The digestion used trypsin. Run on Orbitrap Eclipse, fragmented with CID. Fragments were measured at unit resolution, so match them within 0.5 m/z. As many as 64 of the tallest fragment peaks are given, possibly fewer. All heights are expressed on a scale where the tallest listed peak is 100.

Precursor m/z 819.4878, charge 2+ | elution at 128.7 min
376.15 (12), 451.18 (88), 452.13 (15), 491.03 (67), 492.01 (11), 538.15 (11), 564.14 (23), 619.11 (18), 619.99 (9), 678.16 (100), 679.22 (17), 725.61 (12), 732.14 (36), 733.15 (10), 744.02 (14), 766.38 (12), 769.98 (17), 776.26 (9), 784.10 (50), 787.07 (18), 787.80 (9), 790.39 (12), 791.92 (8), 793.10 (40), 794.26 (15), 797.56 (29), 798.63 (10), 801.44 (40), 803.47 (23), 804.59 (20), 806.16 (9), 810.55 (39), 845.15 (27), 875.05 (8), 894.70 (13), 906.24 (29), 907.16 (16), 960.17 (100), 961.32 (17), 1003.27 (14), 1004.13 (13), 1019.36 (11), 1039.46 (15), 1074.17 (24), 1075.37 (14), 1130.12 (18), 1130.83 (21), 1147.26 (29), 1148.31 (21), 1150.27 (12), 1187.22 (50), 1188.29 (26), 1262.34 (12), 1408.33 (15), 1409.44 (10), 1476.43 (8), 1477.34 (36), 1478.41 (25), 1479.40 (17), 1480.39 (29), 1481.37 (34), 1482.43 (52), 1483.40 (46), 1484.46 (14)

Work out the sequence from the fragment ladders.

For the precursor at m/z 819.4878 in charge state 2+, the neutral mass is 1636.961 Da.

y series, read from the C-terminus, beginning at water plus a proton (19.018):
y1 451.18: +432.16 = K(+304.21)
y2 564.14: +112.96 = L/I
y3 678.16: +114.02 = N
y4 793.10: +114.94 = D
y5 906.24: +113.14 = L/I
y6 1019.36: +113.12 = L/I
y7 1147.26: +127.90 = Q
y8 1262.34: +115.08 = D
How far from the last y ion to MH+? 375.63 = A with the terminal +304.21

b ions, from the N-terminus, starting at a proton (1.007):
b1 376.15: +375.14 = A with the terminal +304.21
b2 491.03: +114.88 = D
b3 619.11: +128.08 = Q
b4 732.14: +113.03 = L/I
b5 845.15: +113.01 = L/I
b6 960.17: +115.02 = D
b7 1074.17: +114.00 = N
b8 1187.22: +113.05 = L/I
Step from the last b ion to MH+ less water: 432.74 = K(+304.21)

Spectrum assigned to [+304.2071]-ADQLIDNIK[+304.2071] (calc. 1636.965 Da). The steps do not tell L from I, so the letters chosen there are not shown by the ladders.

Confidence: 99%
Annotation: b1+ (376.15); y1+ (451.18); y1+ isotope (452.13); b2+ (491.03); b2+ isotope (492.01); y2+ (564.14); b3+ (619.11); b3+ isotope (619.99); y3+ (678.16); y3+ isotope (679.22); b4+ (732.14); b4+ isotope (733.15); y4+ (793.10); y4+ isotope (794.26); parent-H2O++ (810.55); b5+ (845.15); y5+ (906.24); y5+ isotope (907.16); b6+ (960.17); b6+ isotope (961.32); y6+ (1019.36); b7+ (1074.17); y7+ (1147.26); y7+ isotope (1148.31); b8+ (1187.22); b8+ isotope (1188.29); y8+ (1262.34)